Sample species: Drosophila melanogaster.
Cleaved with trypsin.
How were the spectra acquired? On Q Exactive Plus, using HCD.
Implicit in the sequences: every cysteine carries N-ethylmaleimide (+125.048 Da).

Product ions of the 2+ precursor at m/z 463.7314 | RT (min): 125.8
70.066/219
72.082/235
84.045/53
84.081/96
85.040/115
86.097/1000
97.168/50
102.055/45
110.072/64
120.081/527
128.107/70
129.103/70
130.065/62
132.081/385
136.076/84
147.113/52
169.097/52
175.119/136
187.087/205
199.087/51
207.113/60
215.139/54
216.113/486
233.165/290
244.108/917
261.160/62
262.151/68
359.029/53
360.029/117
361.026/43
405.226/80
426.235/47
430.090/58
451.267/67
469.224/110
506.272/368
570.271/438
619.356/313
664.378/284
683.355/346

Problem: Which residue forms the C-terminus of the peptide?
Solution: R (arginine).

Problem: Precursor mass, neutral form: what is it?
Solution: Neutral mass: 925.448 Da; formula: (m/z − 1.00728) × 2.

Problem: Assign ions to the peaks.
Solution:
* 86.097 = Imm-L/I
* 120.081 = Imm-F
* 175.119 = y1
* 215.139 = IT internal
* 216.113 = a2
* 244.108 = b2
* 405.226 = y3-CH4SO
* 469.224 = y3
* 506.272 = y4-CH4SO
* 570.271 = y4
* 619.356 = y5-CH4SO
* 683.355 = y5

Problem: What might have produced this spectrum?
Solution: GWITFM(+15.99)R (99%)